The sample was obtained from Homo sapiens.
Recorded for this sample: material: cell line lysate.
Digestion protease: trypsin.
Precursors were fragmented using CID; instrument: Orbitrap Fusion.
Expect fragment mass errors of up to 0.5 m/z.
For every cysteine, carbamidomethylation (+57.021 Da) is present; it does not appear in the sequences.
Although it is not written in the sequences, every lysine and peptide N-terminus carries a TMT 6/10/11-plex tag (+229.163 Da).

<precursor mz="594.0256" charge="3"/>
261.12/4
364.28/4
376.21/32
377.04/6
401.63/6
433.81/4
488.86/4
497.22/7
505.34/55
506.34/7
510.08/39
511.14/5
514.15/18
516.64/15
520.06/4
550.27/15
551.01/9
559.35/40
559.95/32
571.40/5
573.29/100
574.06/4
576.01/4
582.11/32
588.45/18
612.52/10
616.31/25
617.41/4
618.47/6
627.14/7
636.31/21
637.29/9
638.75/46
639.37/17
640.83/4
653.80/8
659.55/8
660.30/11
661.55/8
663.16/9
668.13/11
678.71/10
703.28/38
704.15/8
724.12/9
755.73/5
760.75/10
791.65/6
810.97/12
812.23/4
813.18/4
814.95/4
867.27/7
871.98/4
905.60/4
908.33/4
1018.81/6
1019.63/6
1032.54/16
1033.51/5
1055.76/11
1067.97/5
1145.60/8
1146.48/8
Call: YGEVLNLVLSSK, 90%
PTMs: only the fixed ones
Molecular formula: C76[13C]8H140N16[15N]2O23
Matched intensity: 26%
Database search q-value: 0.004
Protein: DnaJ homolog subfamily C member 17 (DNAJC17, Q9NVM6)
Measured neutral mass: 1779.055 Da
Stretches of unproven order: Y1-N6
Fragment annotation:
mz,ion
376.21,y1
377.04,y1 isotope
510.08,b7 2+
550.27,y3
559.35,b8 2+
616.31,b9 2+
659.55,b10 2+
660.30,b4-H2O
663.16,y4
703.28,b11 2+
905.60,b6